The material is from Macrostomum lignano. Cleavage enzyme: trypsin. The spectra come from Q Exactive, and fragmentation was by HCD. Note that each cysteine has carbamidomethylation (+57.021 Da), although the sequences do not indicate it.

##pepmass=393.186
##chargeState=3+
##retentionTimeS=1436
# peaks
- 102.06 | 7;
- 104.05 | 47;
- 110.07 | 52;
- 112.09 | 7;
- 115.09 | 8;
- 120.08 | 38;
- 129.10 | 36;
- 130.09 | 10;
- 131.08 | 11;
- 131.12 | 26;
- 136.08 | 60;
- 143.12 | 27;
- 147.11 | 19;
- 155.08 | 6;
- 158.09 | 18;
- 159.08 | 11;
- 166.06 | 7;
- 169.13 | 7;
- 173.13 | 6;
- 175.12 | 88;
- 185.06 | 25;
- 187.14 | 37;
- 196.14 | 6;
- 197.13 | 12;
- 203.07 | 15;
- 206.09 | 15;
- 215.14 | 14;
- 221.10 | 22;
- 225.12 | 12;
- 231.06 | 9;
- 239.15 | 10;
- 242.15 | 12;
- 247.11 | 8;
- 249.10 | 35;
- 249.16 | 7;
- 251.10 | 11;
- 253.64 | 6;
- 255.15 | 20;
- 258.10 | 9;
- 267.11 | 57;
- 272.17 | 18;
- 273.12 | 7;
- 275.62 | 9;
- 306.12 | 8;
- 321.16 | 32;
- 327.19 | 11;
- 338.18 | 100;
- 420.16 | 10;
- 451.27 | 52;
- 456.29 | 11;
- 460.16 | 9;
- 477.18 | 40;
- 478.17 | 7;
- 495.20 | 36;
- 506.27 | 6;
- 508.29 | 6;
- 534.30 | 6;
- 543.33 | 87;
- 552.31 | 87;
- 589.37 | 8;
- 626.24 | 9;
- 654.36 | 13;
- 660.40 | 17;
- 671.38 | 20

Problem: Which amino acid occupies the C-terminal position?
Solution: That is arginine (R).

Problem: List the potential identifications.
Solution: EHGNGMTIYR
Conf.: near certain, 99%

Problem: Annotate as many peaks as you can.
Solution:
- 102.06: a1
- 104.05: imm M
- 110.07: imm H
- 112.09: imm R-NH3
- 136.08: imm Y
- 158.09: y1-NH3
- 175.12: y1
- 187.14: internal TI-CO
- 197.13: internal TI-H2O
- 215.14: internal TI
- 249.10: b2-H2O
- 267.11: b2
- 306.12: b3-H2O
- 321.16: y2-NH3
- 338.18: y2
- 420.16: b4-H2O
- 451.27: y3
- 477.18: b5-H2O
- 478.17: b5-NH3
- 495.20: b5
- 534.30: y4-H2O
- 552.31: y4
- 626.24: b6

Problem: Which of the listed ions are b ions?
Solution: b2, b5 and b6.